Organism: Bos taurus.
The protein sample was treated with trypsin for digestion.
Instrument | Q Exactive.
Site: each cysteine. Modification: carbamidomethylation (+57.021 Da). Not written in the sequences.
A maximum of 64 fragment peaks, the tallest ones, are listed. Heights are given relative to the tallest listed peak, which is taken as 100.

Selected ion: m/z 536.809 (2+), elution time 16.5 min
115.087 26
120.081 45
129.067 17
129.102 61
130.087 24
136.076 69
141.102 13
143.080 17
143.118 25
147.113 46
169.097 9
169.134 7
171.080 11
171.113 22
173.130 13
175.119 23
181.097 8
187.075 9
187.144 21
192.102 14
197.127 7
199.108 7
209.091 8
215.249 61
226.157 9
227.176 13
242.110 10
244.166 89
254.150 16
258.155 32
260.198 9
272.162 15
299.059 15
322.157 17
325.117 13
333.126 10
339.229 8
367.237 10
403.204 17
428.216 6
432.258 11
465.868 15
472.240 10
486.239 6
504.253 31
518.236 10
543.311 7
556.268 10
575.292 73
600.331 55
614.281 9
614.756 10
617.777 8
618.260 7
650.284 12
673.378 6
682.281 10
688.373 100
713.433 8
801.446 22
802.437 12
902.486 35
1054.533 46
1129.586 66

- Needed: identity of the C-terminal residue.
  R (arginine).

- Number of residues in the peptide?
  Peptide length = 11 residues.

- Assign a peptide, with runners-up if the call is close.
  VATILATGGNR
Match confidence: firm, 99%

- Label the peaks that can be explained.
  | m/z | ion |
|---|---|
| 143.12 | a2 |
| 171.11 | b2 |
| 175.12 | y1 |
| 244.17 | a3 |
| 254.15 | b3-H2O |
| 272.16 | b3 |
| 367.24 | b4-H2O |
| 403.20 | y4 |
| 486.24 | y5-H2O |
| 504.25 | y5 |
| 575.29 | y6 |
| 688.37 | y7 |

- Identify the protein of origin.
  Growth hormone inducible transmembrane protein (GHITM, Q3SZK3), residues 333 to 343.

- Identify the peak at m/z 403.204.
  The peak at m/z 403.204 is y4: the last 4 residues (GGNR), charge 1+.